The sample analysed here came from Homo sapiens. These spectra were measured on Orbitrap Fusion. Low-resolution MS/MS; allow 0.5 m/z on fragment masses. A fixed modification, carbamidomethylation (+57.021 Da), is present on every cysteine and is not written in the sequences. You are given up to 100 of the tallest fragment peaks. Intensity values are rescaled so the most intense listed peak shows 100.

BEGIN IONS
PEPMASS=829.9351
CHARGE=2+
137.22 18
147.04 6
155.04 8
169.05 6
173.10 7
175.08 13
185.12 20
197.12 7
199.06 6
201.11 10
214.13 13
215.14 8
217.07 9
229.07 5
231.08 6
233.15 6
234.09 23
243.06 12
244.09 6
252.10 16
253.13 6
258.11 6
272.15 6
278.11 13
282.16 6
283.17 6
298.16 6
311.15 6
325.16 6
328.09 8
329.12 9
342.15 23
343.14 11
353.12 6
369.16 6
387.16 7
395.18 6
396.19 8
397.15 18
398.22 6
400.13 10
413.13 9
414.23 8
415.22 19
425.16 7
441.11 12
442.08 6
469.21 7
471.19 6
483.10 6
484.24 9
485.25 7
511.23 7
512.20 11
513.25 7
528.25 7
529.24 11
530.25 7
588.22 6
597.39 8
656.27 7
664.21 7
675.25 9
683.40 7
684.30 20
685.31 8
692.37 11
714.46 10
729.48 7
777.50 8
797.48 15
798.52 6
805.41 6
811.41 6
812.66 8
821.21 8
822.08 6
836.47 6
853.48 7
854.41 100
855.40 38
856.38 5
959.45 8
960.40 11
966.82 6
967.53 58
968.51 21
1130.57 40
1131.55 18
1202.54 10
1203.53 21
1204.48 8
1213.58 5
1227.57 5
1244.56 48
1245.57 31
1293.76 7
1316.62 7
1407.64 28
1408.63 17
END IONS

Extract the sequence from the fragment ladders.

Precursor at m/z 829.9351 and 2+, hence neutral mass 1657.856 Da.

y ladder from the C-terminus, baseline water + proton = 19.018:
y? 185.12: +166.10 = a gap, left open
y? 298.16: +113.04 = L/I
y? 469.21: +171.05 = a gap that fits G + N (order open)
y? 597.39: +128.18 = K/Q
y? 684.30: +86.91 = S
y? 797.48: +113.18 = L/I
y? 854.41: +56.93 = G
y? 967.53: +113.12 = L/I
y? 1130.57: +163.04 = Y
y? 1244.56: +113.99 = N
y? 1407.64: +163.08 = Y
Subtract the last y ion from the whole peptide (MH+): 251.22 = a gap that fits H + N (order open)

The b ions, taken from the N-terminus, build up from a proton (1.007):
b2 252.10: +251.09 = a gap that fits H + N (order open)
b3 415.22: +163.12 = Y
b4 529.24: +114.02 = N
b5 692.37: +163.13 = Y
b6 805.41: +113.04 = L/I

What the steps support is [gap 251.09]YNYLGLS(K/Q)[gap 171.05]L[gap 166.10]; they leave the rest open. I and L are not distinguished.

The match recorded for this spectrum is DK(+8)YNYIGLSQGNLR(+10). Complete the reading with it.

251.09 = DK(+8) (calculated 251.136)
171.05 = GN (calculated 171.064)
166.10 = R(+10) (calculated 166.109)
Whole peptide: calculated 1657.854 Da, measured 1657.856.

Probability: 0.99
Ion assignments: y8 = 854.41; y9 = 967.53; y11 = 1244.56; y10 = 1130.57; y8 13C = 855.40; y11 13C = 1245.57; y12 = 1407.64; b2-H2O = 234.09; y9 13C = 968.51; y6 = 684.30; y1 = 185.12; b3 = 415.22; b3-H2O = 397.15; y10 13C = 1131.55; y12 13C = 1408.63; b2 = 252.10; y7 = 797.48; b4-NH3 = 512.20; b4 = 529.24; b5 = 692.37; y9++ = 484.24; b5-NH3 = 675.25; y5 = 597.39; y6 13C = 685.31; y4 = 469.21; b4-H2O = 511.23; a3 = 387.16; a5 = 664.21; y3-NH3 = 395.18; y2 = 298.16; y7 13C = 798.52; y8-H2O = 836.47; b6 = 805.41; y11-NH3 = 1227.57